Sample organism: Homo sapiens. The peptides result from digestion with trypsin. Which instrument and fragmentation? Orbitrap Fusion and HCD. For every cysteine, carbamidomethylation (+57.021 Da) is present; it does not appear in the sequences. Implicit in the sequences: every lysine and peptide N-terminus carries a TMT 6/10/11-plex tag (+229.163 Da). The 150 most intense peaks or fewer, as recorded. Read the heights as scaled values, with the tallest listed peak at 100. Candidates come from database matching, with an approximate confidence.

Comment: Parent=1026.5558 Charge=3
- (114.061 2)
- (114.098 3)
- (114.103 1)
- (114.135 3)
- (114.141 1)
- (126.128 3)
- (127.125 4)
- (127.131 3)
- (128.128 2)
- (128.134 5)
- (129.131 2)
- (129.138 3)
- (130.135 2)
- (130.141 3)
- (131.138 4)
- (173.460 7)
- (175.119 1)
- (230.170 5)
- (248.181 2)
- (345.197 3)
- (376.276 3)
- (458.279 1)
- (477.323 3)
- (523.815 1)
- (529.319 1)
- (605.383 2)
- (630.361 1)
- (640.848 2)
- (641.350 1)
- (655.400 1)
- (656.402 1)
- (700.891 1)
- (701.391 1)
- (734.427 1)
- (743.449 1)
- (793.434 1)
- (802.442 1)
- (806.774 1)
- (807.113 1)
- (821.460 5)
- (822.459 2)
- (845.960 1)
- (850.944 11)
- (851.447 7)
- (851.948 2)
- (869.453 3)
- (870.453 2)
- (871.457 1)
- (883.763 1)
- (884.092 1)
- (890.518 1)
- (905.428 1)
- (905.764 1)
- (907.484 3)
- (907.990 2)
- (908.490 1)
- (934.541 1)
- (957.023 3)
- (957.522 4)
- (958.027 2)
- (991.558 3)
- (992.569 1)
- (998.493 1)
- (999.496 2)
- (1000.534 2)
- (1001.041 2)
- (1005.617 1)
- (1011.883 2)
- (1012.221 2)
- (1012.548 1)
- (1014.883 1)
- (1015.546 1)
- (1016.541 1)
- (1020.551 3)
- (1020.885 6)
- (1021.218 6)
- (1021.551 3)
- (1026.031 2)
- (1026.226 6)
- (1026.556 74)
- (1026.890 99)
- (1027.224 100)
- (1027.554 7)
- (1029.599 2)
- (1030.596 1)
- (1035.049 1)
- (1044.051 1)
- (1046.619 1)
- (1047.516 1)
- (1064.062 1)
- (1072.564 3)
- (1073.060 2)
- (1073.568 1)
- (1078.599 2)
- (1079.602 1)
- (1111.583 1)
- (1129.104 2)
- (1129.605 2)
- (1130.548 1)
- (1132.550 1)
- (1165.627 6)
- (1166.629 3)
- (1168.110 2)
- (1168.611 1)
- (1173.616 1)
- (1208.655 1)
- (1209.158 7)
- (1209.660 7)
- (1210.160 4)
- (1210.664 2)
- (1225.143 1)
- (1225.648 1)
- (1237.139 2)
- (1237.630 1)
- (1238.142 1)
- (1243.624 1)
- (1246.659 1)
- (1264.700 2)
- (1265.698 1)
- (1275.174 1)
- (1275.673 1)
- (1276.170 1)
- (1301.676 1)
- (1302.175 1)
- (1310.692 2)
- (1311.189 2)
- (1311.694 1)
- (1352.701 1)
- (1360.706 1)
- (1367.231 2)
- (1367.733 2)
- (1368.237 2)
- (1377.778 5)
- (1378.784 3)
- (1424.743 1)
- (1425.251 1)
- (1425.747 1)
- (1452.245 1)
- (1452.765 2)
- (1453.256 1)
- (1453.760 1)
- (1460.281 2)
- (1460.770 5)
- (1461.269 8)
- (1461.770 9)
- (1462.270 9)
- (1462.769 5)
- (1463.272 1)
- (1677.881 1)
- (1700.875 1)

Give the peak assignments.
376.28 y1, 477.32 y2, 605.38 y3, 734.43 y4, 821.46 y5, 934.54 y6, 991.56 y7, 1078.60 y8, 1165.63 y9, 1264.70 y10, 1377.78 y11, 1677.88 y14, 1168.11 y19++, 1275.17 y21++, 1310.69 y22++, 1367.23 y23++, 345.20 b1, 458.28 b2, 529.32 b3, 630.36 b4, 743.45 b5, 890.52 b6, 1046.62 b7, 523.82 b7++, 700.89 b10++, 793.43 b12++, 1700.88 b13, 850.94 b13++, 907.48 b14++, 957.02 b15++, 1000.53 b16++, 1044.05 b17++, 1072.56 b18++, 1129.10 b19++, 1237.14 b21++, 1029.60 b7-NH3, 1035.05 b17-H2O++, 1064.06 b18-NH3++, 1020.55 precursor-H2O+++, 1026.56 precursor+++, 230.17 tag ion, 126.13 reporter, 127.13 reporter, 127.13 reporter, 128.13 reporter, 128.13 reporter, 129.13 reporter, 129.14 reporter, 130.14 reporter, 130.14 reporter, 131.14 reporter, 701.39 b10++ 13C, 822.46 y5 13C, 851.45 b13++ 13C, 851.95 b13++ 13C2, 907.99 b14++ 13C, 908.49 b14++ 13C2, 957.52 b15++ 13C, 958.03 b15++ 13C2, 992.57 y7 13C, 1001.04 b16++ 13C, 1020.89 precursor-H2O+++ 13C, 1021.22 precursor-H2O+++ 13C2, 1021.55 precursor-H2O+++ 13C3, 1026.89 precursor+++ 13C, 1027.22 precursor+++ 13C2, 1027.55 precursor+++ 13C3, 1030.60 b7-NH3 13C, 1073.06 b18++ 13C, 1073.57 b18++ 13C2, 1079.60 y8 13C, 1129.61 b19++ 13C, 1166.63 y9 13C, 1168.61 y19++ 13C, 1237.63 b21++ 13C, 1238.14 b21++ 13C2, 1265.70 y10 13C, 1275.67 y21++ 13C, 1276.17 y21++ 13C2, 1311.19 y22++ 13C, 1311.69 y22++ 13C2, 1367.73 y23++ 13C, 1368.24 y23++ 13C2, 1378.78 y11 13C

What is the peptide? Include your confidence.
  DLATLFRPQEGQDLVSSGISEQTK (0.99)

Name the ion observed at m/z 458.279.
Identity of m/z 458.279: b2 - the first 2 residues (DL), charge 1+.

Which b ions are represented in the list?
b1, b2, b3, b4, b5, b6, b7, b10, b12, b13, b14, b15, b16, b17, b18, b19 and b21.